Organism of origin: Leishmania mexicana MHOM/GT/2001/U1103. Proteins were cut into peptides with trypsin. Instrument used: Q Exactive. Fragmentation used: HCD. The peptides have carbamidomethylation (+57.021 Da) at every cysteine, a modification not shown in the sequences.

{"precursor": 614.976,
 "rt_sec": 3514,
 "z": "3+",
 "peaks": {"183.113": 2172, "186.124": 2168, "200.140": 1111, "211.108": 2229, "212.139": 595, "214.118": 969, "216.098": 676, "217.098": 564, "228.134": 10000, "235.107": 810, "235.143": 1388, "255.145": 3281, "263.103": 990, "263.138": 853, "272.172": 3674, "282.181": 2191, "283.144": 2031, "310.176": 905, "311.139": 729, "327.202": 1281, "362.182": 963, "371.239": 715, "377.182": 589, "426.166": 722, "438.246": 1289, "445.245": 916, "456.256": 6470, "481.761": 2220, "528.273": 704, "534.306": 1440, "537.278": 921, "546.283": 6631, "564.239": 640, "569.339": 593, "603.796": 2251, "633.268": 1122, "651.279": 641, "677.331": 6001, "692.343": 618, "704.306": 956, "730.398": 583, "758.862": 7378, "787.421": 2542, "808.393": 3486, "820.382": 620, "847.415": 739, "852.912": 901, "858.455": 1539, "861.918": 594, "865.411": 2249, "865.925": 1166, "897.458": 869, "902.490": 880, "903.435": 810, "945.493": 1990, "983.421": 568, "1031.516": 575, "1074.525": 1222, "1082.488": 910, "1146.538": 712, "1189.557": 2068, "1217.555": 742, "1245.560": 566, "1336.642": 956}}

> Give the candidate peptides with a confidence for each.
{"INVYFDESAGGRYVPR": "99%"}

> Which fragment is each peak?
186.124: y_3(2+), 200.140: a_2, 211.108: b_2-NH3, 214.118: int(NV), 216.098: int(SAG), 228.134: b_2, 235.107: int(FD-CO), 235.143: int(VY-CO), 255.145: y_2-NH3, 263.103: int(FD), 263.138: int(VY), 272.172: y_2, 283.144: int(YF-CO), 310.176: b_3-NH3, 311.139: int(YF), 327.202: b_3, 371.239: y_3, 377.182: int(NVY), 426.166: int(YFD), 438.246: y_8(2+), 481.761: y_9(2+), 534.306: y_4, 537.278: y_10-H2O(2+), 546.283: y_10(2+), 603.796: y_11(2+), 677.331: y_12(2+), 730.398: y_6-NH3, 758.862: y_13(2+), 787.421: y_7-NH3, 808.393: y_14(2+), 858.455: y_8-NH3, 865.411: y_15(2+), 945.493: y_9-NH3, 1074.525: y_10-NH3, 1189.557: y_11-NH3